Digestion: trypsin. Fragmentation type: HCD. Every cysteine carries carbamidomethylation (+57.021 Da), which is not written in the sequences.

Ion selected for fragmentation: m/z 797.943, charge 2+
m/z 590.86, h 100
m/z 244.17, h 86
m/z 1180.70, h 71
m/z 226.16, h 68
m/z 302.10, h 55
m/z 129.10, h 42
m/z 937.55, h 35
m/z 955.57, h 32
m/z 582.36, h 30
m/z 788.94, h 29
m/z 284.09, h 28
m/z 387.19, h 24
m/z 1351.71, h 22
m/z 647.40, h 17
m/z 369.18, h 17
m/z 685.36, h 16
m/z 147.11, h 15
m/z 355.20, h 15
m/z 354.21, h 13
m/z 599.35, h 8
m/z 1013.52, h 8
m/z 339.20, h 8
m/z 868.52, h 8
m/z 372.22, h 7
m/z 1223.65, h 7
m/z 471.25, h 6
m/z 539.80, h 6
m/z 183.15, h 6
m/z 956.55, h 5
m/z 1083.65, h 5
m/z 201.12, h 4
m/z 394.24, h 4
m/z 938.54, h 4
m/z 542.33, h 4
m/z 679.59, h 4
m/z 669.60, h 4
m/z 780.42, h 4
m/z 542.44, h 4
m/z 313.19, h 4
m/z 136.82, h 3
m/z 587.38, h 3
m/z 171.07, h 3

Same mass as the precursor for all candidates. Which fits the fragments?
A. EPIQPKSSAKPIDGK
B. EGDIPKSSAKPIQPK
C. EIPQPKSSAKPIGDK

Selected: B, EGDIPKSSAKPIQPK. Number of matched b and y ions: 2 for A, 14 for B and 2 for C.

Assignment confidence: 0.99
Fragment matches: y1 at 147.11; y2 at 244.17; y3 at 372.22; y5 at 582.36; y8 at 868.52; y10 at 1083.65; y10²⁺ at 542.33; y11 at 1180.70; y11²⁺ at 590.86; y12²⁺ at 647.40; b3 at 302.10; b10 at 1013.52; b12 at 1223.65; b13 at 1351.71; y1-H2O at 129.10; y2-H2O at 226.16; y3-H2O at 354.21; y3-NH3 at 355.20; y9-H2O at 937.55; y9-NH3 at 938.54; b3-H2O at 284.09; prec-H2O²⁺ at 788.94; internal-PKS at 313.19; internal-PIQ at 339.20; internal-PKSSA at 471.25; internal-PKSSAK at 599.35